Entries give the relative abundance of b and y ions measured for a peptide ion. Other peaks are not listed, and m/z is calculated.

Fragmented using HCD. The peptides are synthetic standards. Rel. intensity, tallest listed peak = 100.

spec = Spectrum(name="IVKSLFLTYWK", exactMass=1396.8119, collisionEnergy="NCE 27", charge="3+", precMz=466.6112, peak_list=[
    (597.303, 100, "y4+"),
    (688.439, 49, "b6+"),
    (710.387, 42, "y5+"),
    (333.192, 32, "y2+"),
    (496.255, 31, "y3+"),
    (593.337, 31, "y9++"),
    (642.871, 25, "y10++"),
    (213.160, 19, "b2+"),
    (147.113, 14, "y1+"),
    (299.155, 13, "y4++"),
    (1057.572, 10, "y8+"),
    (355.697, 8, "y5++"),
    (541.371, 7, "b5+"),
    (857.456, 6, "y6+"),
    (344.723, 5, "b6++"),
    (801.523, 5, "b7+"),
    (428.287, 4, "b4+"),
    (429.231, 3, "y6++"),
    (401.265, 2, "b7++")
])

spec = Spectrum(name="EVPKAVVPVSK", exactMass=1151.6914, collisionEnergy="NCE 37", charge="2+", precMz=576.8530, peak_list=[
    (430.266, 100, "y4+"),
    (699.440, 59, "y7+"),
    (234.145, 46, "y2+"),
    (462.797, 42, "y9++"),
    (414.271, 19, "y8++"),
    (529.334, 18, "y5+"),
    (827.535, 16, "y8+"),
    (924.588, 15, "y9+"),
    (628.403, 14, "y6+"),
    (147.113, 12, "y1+"),
    (229.118, 7, "b2+"),
    (723.440, 4, "b7+"),
    (333.213, 4, "y3+"),
    (624.372, 3, "b6+"),
    (525.303, 2, "b5+"),
    (512.332, 1, "y10++"),
    (410.750, 1, "b8++"),
    (820.493, 1, "b8+")
])

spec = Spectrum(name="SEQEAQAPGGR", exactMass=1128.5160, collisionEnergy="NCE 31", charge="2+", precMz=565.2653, peak_list=[
    (386.215, 100, "y4+"),
    (656.347, 72, "y7+"),
    (457.252, 62, "y5+"),
    (585.310, 54, "y6+"),
    (785.390, 50, "y8+"),
    (913.449, 26, "y9+"),
    (217.082, 17, "b2+"),
    (345.140, 17, "b3+"),
    (545.220, 17, "b5+"),
    (474.183, 10, "b4+")
])

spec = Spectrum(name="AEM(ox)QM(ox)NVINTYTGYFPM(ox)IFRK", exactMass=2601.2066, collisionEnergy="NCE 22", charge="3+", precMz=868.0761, peak_list=[
    (883.950, 100, "y14++"),
    (990.506, 63, "y16++"),
    (1128.053, 62, "y18++"),
    (827.408, 51, "y13++"),
    (807.455, 41, "y6+"),
    (1064.024, 39, "y17++"),
    (836.328, 38, "b7+"),
    (348.122, 35, "b3+"),
    (404.231, 28, "y6++"),
    (933.485, 27, "y15++"),
    (623.216, 25, "b5+"),
    (476.181, 21, "b4+"),
    (770.387, 19, "y12++"),
    (201.087, 19, "b2+"),
    (638.331, 18, "y10++"),
    (477.765, 17, "y7++"),
    (587.807, 17, "y9++"),
    (1275.655, 17, "y10+"),
    (954.523, 16, "y7+"),
    (949.412, 16, "b8+"),
    (1174.608, 16, "y9+"),
    (1201.571, 15, "y19++"),
    (719.863, 14, "y11++"),
    (1164.502, 7, "b10+"),
    (559.297, 7, "y8++"),
    (737.259, 6, "b6+"),
    (1117.586, 6, "y8+"),
    (450.282, 6, "y3+"),
    (1063.455, 5, "b9+"),
    (1438.719, 4, "y11+"),
    (303.214, 4, "y2+"),
    (147.113, 4, "y1+"),
    (710.402, 3, "y5+")
])

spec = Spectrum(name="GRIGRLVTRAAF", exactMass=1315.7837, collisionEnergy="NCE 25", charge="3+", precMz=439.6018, peak_list=[
    (552.338, 100, "y10++"),
    (166.086, 82, "y1+"),
    (270.672, 64, "b5++"),
    (565.309, 63, "y5+"),
    (495.796, 41, "y9++"),
    (777.462, 35, "y7+"),
    (664.378, 27, "y6+"),
    (214.130, 12, "b2+"),
    (237.123, 10, "y2+"),
    (327.214, 7, "b3+"),
    (464.262, 6, "y4+")
])